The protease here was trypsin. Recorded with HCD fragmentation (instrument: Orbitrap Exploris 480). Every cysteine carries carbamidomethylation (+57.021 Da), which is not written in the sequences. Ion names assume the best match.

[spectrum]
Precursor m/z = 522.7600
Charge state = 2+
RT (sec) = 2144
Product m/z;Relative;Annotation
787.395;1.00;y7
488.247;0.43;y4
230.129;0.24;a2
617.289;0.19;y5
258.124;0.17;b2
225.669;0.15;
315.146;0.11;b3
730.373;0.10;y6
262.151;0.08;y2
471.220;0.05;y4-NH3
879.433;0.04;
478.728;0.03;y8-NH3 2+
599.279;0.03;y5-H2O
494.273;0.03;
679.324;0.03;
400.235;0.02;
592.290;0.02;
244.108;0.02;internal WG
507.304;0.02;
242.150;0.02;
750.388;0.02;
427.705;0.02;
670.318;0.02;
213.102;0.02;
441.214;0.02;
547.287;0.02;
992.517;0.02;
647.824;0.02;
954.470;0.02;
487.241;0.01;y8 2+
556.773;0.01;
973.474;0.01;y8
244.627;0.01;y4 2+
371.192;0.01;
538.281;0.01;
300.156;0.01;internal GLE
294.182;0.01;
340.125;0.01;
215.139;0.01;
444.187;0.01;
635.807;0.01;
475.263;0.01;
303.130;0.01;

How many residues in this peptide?
9 amino acid residues.

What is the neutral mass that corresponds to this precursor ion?
It is 1043.505 Da, since (m/z − 1.00728) × 2 gives that value.

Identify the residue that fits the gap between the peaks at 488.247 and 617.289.
The residue mass of glutamate (E) is 129.043, which matches the gap of 129.042.

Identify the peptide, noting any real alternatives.
AWGLEPESR
Probability correct: 99%

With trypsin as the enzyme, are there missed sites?
None were missed.

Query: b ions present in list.
b2 and b3.

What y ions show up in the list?
y2, y4, y5, y6, y7 and y8.